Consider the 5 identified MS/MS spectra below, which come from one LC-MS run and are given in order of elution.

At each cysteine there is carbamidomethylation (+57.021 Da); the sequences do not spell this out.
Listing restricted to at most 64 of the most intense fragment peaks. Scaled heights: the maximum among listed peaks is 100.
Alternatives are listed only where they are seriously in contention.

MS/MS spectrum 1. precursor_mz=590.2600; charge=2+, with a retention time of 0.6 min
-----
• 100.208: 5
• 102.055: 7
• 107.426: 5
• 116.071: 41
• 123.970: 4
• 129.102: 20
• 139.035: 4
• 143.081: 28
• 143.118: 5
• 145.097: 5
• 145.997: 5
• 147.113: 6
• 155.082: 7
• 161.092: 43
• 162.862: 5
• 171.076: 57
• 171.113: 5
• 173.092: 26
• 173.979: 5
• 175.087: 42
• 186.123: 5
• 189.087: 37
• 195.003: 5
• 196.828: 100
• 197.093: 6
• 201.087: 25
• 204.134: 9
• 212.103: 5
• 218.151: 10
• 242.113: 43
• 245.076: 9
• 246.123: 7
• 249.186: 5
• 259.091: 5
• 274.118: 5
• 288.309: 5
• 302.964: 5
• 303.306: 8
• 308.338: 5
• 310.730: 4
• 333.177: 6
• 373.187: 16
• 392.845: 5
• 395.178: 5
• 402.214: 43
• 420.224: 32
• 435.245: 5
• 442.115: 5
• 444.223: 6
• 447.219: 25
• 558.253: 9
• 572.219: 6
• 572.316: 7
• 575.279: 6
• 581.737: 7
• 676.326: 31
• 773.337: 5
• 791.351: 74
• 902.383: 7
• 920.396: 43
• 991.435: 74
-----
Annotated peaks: y(1) (147.11); y(2) (204.13); y(3) (333.18); y(4) (447.22); y(5) (575.28); y(6) (676.33); y(7) (791.35); y(8) (920.40); y(9) (991.44); b(2) (189.09); y(1)-18 (129.10); y(2)-18 (186.12); y(5)-17 (558.25); y(7)-18 (773.34); y(8)-18 (902.38); b(2)-18 (171.08); b(3)-18 (242.11); a(2) (161.09); internal TA-28 (145.10); internal TA-18 (155.08); internal TA (173.09); internal AE (201.09); internal ED (245.08); imm(E) (102.06)
Call: STAEDTQNEGK
P(correct): 0.99
Elemental formula: C45H74N14O23
Share of listed intensity explained: 56%
Species: Homo sapiens
Observed mass: 1178.505 Da
Order not shown by the fragments: S1-T2

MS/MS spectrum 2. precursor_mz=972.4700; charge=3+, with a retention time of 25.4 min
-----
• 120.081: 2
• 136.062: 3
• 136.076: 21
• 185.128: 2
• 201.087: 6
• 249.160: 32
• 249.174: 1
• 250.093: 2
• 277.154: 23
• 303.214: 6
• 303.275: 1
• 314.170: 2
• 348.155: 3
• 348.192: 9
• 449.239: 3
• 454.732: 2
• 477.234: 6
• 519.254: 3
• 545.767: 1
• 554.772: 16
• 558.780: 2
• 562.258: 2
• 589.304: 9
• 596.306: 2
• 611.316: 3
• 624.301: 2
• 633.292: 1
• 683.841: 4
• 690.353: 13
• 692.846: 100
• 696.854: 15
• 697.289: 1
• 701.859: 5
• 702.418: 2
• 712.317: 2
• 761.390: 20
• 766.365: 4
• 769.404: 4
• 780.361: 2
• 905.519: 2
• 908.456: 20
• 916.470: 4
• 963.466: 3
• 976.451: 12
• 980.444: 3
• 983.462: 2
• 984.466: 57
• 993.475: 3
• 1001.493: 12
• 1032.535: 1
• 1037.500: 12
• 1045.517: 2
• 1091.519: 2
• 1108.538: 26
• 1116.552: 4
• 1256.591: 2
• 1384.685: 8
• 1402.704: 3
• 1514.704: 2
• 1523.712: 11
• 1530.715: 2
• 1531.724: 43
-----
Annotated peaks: y(2) (303.21); y(5) (589.30); y(6) (690.35); y(7) (761.39); y(8) (908.46); y(8)^2 (454.73); y(9) (1037.50); y(9)^2 (519.25); y(10) (1108.54); y(10)^2 (554.77); y(11)^2 (611.32); y(12) (1384.69); y(12)^2 (692.85); b(11) (1531.72); b(11)^2 (766.37); y(10)-17 (1091.52); y(10)-18^2 (545.77); y(12)-18^2 (683.84); internal LA (185.13); internal AE (201.09); internal YL-28 (249.16); internal YL (277.15); internal LAE (314.17); internal AEF (348.16); internal YLA (348.19); internal YLAE (477.23); imm(F) (120.08); imm(Y) (136.08)
Call: (ac)-FYYKMKGDYHRYLAEFATGNDRK
P(correct): 0.90
Elemental formula: C134H191N35O37S
Share of listed intensity explained: 70%
Species: Homo sapiens
Observed mass: 2914.388 Da
Order not shown by the fragments: F1-R11, G19-D21, R22-K23

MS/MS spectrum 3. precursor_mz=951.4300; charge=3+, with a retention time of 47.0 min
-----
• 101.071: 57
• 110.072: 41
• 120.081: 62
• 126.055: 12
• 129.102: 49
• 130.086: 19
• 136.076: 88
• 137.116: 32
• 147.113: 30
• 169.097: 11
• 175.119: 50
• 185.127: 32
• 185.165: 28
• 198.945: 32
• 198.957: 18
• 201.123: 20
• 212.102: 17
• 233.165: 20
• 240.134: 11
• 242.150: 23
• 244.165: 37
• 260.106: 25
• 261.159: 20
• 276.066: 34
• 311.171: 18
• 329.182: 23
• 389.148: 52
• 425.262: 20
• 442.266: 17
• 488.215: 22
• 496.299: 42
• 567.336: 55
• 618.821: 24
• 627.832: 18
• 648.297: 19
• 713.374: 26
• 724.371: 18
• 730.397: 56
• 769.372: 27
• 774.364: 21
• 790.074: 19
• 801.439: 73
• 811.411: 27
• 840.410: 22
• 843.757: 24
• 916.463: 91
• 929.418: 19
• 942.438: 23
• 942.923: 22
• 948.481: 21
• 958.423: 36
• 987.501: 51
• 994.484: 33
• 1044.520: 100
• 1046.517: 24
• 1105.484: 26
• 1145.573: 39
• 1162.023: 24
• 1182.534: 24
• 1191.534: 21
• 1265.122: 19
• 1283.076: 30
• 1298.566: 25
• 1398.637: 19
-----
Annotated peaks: y(1) (175.12); y(3) (425.26); y(4) (496.30); y(5) (567.34); y(6) (730.40); y(7) (801.44); y(8) (916.46); y(9) (987.50); y(10) (1044.52); y(11) (1145.57); y(6)-17 (713.37); internal LCD (389.15); internal LCDV (488.22); imm(Q) (101.07); imm(H) (110.07); imm(Y) (136.08)
Call: (carb)-QNQLRCELCDVSCTGADAYAAHIR selected as M+1
P(correct): 0.90
Elemental formula: C114H183N39O41S3
Share of listed intensity explained: 42%
Species: Homo sapiens
Observed mass: 2851.268 Da (M+1 peak)
Order not shown by the fragments: Q1-C13, H22-I23

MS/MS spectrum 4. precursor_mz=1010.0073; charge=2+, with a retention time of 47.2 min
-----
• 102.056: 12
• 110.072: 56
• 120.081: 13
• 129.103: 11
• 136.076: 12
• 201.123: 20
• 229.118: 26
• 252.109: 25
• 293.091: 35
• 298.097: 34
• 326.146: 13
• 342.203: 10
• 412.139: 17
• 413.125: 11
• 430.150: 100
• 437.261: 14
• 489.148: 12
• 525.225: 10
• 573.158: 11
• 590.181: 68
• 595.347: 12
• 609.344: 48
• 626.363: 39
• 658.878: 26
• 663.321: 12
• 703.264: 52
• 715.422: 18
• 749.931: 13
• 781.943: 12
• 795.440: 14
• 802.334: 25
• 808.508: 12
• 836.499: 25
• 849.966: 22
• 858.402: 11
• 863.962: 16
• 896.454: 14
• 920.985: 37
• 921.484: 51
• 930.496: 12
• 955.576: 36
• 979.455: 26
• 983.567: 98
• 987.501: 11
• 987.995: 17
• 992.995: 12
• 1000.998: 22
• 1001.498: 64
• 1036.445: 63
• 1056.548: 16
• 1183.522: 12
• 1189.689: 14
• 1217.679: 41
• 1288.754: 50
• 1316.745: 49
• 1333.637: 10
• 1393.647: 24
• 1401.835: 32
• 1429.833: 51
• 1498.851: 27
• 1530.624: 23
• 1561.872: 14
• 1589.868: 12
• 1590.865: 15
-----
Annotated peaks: y(2) (293.09); y(3) (430.15); y(4) (590.18); y(5) (703.26); y(6) (802.33); y(8) (1036.45); y(9) (1183.52); y(11) (1393.65); b(2) (229.12); b(3) (342.20); b(6) (626.36); b(8) (836.50); b(9) (983.57); b(11) (1217.68); b(11)^2 (609.34); b(12) (1316.75); b(12)^2 (658.88); b(13) (1429.83); b(13)^2 (715.42); b(14) (1589.87); b(14)^2 (795.44); b(15)^2 (863.96); b(16)^2 (920.99); y(3)-18 (412.14); y(3)-17 (413.13); y(4)-17 (573.16); a(1) (102.06); a(2) (201.12); a(8) (808.51); a(9) (955.58); a(11) (1189.69); a(12) (1288.75); a(13) (1401.84); a(14) (1561.87); p-18^2 (1001.00); p-17^2 (1001.50); internal HN (252.11); internal CH (298.10); internal LCHN (525.23); imm(H) (110.07); imm(F) (120.08); b(16)^2 M+1 (921.48); b(14) M+1 (1590.87)
Call: EVLAGRPLFPHVLCHNC
P(correct): 0.98
Elemental formula: C89H139N27O23S2
Share of listed intensity explained: 82%
Species: Homo sapiens
Observed mass: 2018.000 Da
Order not shown by the fragments: E1-V2, A4-R6, P7-L8, P10-H11

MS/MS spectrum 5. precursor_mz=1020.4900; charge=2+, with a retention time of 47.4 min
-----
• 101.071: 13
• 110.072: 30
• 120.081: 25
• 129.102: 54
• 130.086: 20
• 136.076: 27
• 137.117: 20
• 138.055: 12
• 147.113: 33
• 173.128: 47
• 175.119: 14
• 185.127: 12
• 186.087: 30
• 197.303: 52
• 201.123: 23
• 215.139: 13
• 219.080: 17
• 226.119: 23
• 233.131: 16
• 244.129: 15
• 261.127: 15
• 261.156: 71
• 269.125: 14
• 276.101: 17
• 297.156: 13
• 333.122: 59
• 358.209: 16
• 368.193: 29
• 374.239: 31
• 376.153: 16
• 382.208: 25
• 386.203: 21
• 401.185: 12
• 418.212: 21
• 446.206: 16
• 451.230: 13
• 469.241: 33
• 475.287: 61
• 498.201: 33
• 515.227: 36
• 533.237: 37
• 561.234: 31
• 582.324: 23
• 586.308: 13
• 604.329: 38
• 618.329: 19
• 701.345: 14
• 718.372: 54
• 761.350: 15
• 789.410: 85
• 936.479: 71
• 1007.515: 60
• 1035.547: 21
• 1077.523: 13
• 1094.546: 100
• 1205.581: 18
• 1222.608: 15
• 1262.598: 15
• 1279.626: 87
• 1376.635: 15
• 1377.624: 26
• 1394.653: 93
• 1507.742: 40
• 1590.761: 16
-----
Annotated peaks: y(1) (147.11); y(2) (261.16); y(3) (374.24); y(4) (475.29); y(5) (604.33); y(6) (718.37); y(7) (789.41); y(8) (936.48); y(9) (1007.52); y(10) (1094.55); y(11) (1222.61); y(12) (1279.63); y(13) (1394.65); y(14) (1507.74); b(2) (201.12); b(5) (386.20); b(6) (533.24); b(8) (761.35); y(1)-18 (129.10); y(1)-17 (130.09); y(2)-17 (244.13); y(6)-17 (701.35); y(10)-17 (1077.52); y(11)-17 (1205.58); y(12)-17 (1262.60); y(13)-18 (1376.64); y(13)-17 (1377.62); b(4)-18 (297.16); b(5)-18 (368.19); b(6)-64 (469.24); b(6)-18 (515.23); b(7)-64 (582.32); a(2) (173.13); a(5) (358.21); internal GQ (186.09); internal TL (215.14); internal AM(ox) (219.08); internal M(ox)I-28 (233.13); internal M(ox)I (261.13); internal GAM(ox) (276.10); internal GGAM(ox) (333.12); internal M(ox)ID (376.15); imm(Q) (101.07); imm(F) (120.08)
Call: SLGGAM(ox)IDGQSAFANETLNK
P(correct): 0.99
Elemental formula: C85H138N24O32S
Share of listed intensity explained: 78%
Species: Homo sapiens
Observed mass: 2038.965 Da
Order not shown by the fragments: S1-L2, G3-A5

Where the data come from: Organism of origin: Homo sapiens. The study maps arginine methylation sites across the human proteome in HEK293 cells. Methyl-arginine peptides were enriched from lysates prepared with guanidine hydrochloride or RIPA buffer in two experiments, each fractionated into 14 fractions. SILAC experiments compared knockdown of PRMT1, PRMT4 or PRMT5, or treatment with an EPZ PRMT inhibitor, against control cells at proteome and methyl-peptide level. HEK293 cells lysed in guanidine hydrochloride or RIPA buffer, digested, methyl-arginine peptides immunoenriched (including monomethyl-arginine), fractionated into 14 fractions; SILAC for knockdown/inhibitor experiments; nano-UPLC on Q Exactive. Experimental condition: strain: HEK293; material: cells; extract: total proteome; method: SILAC labelling; fraction: 03. Fragmentation type: HCD.